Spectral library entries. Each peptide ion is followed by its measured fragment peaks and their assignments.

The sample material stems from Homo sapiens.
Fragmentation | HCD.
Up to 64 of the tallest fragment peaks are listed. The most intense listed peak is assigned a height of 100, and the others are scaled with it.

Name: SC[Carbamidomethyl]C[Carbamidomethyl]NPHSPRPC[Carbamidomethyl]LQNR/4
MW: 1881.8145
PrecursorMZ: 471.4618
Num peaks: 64
110.071 8 immonium H
129.102 75
131.081 8
133.043 20 immonium C(cam)
136.076 9
139.050 4
147.113 5
175.119 9 y1
178.064 9
184.071 5
197.164 5
200.139 33
207.123 5 internal-PH-CO
213.033 10
220.075 8 a2
225.098 5 internal-HS
226.155 5
230.059 20 b2-H2O
235.119 16 internal-PH
244.165 30
248.070 8 b2
270.181 25
275.081 11 internal-C[Carbamidomethyl]N
295.213 19
296.196 5
313.223 28
321.068 8 internal-C[Carbamidomethyl]C[Carbamidomethyl]
321.117 5
373.207 6
385.171 11
398.238 5
416.250 10
422.216 14 y10 3+
448.561 5
454.567 8 y11 3+
454.899 11 y11 3+ iso1
467.224 5
481.227 8
486.903 5
498.254 7
520.774 34 y8 2+
539.918 5
540.250 9
545.923 10 y13 3+
555.281 5 y9-H2O 2+
555.779 5 y9-NH3 2+
564.290 64 y9 2+
599.266 6 y14 3+
601.332 5
610.320 7
623.810 5 y10-H2O 2+
624.307 6 y10-NH3 2+
628.329 84
632.820 30 y10 2+
672.336 6 y11-H2O 2+
672.832 10 y11-NH3 2+
681.346 100 y11 2+
738.368 24 y12 2+
741.414 39
743.853 15
787.388 14 y6
818.381 7 y13 2+
823.860 5
1110.531 6
How sure: confident, 99%

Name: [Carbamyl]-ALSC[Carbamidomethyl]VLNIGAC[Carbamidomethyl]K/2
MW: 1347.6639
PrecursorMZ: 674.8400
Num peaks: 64
102.055 32
105.066 14
115.051 10 b1
115.087 9
120.081 54
129.102 69 y1-H2O
130.065 8
130.086 36 y1-NH3
133.043 23 immonium C(cam)
136.075 13
145.061 28
147.113 62 y1
157.097 12
157.133 23
173.056 86
175.119 9
183.113 8
200.139 30 a2
201.123 24
211.107 8
228.135 100 b2
229.118 12
234.145 26
248.070 39
256.128 9
258.145 46
259.092 24
270.181 35
272.124 23
272.172 11
276.155 10
297.157 13 b3-H2O
307.143 59 y2
315.166 27 b3
318.125 8
328.128 12
358.161 10
366.176 33
378.181 25 y3
385.151 40
400.648 10
401.165 11
435.198 69 y4
436.207 9
448.252 8
464.234 24
483.256 12
530.207 24
548.284 33 y5
577.318 37
579.743 24
582.301 26
588.749 22
610.736 8
662.332 42 y6
687.354 8 b6
690.402 22
775.410 61 y7
803.485 23
874.475 40 y8
895.494 11
952.516 13
1061.564 26
1121.541 11 y10
How sure: confident, 99%

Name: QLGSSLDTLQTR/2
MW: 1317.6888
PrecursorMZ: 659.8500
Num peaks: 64
117.066 8
129.066 6
129.103 6
136.076 16
149.075 8
157.061 6
169.134 6
175.119 15 y1
196.145 24
197.129 29
201.123 6 internal-SL
214.155 49 a2
224.140 18 b2-H2O
225.124 21 b2-NH3
233.093 6
242.151 19 b2
254.150 8
260.107 11
261.160 9
273.030 6
276.167 15 y2
278.114 7
282.145 11 b3-NH3
284.010 8
299.173 6 b3
315.041 29
341.184 6
351.166 10
357.178 7
369.177 11 b4-NH3
404.227 20 y3
420.188 24
438.200 15
454.225 6
471.991 9
496.993 13
517.311 15 y4
518.303 7
521.781 17
531.260 16
539.008 9
589.333 12
618.358 53 y5
641.843 14
642.358 12
650.848 100 parent-H2O 2+
683.336 6 b7-H2O
711.312 9
715.376 9 y6-H2O
733.385 76 y6
816.458 12
846.470 33 y7
857.414 8
858.413 14
889.517 8
907.420 7
933.504 38 y8
964.453 7
1020.533 16 y9
1042.556 24
1059.553 7 y10-H2O
1061.511 35
1077.557 90 y10
1190.636 6 y11
How sure: fairly confident, 90%